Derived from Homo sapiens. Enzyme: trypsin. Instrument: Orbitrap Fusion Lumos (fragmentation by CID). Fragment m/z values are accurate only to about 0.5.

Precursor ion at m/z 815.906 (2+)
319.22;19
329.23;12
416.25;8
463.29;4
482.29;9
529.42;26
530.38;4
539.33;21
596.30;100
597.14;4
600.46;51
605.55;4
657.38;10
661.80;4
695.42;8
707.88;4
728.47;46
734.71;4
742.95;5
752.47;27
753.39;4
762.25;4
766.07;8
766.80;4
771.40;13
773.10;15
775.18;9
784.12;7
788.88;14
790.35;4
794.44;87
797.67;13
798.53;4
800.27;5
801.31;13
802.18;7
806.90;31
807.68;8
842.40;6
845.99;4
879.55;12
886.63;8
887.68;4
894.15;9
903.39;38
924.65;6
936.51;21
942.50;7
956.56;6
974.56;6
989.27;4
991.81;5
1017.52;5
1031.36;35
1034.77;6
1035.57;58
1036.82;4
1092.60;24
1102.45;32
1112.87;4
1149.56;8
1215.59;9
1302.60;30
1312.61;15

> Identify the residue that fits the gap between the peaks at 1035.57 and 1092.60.
Observed 57.03, residue mass 57.02, matched to glycine (G).

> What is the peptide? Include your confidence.
(+229.16)-VSLAGAC(+47.98)GVGGYGSR (90%)

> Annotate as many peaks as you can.
319.22 → y3
329.23 → b1
416.25 → b2
482.29 → y4
529.42 → b3
530.38 → b3 13C
539.33 → y5
596.30 → y6
597.14 → y6 13C
600.46 → b4
657.38 → b5
695.42 → y7
728.47 → b6
752.47 → y8
753.39 → y8 13C
806.90 → parent-H2O++
879.55 → b7
903.39 → y9
936.51 → b8
956.56 → y10-H2O
974.56 → y10
1017.52 → b9-H2O
1031.36 → y11
1035.57 → b9
1092.60 → b10
1102.45 → y12
1149.56 → b11
1215.59 → y13
1302.60 → y14
1312.61 → b12

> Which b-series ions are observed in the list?
b1, b2, b3, b4, b5, b6, b7, b8, b9, b10, b11 and b12.

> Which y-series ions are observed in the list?
y3, y4, y5, y6, y7, y8, y9, y10, y11, y12, y13 and y14.

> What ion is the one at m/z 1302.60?
Ion: y14. m/z: 1302.60. Corresponds to the last 14 residues (SLAGACGVGGYGSR), charge 1+.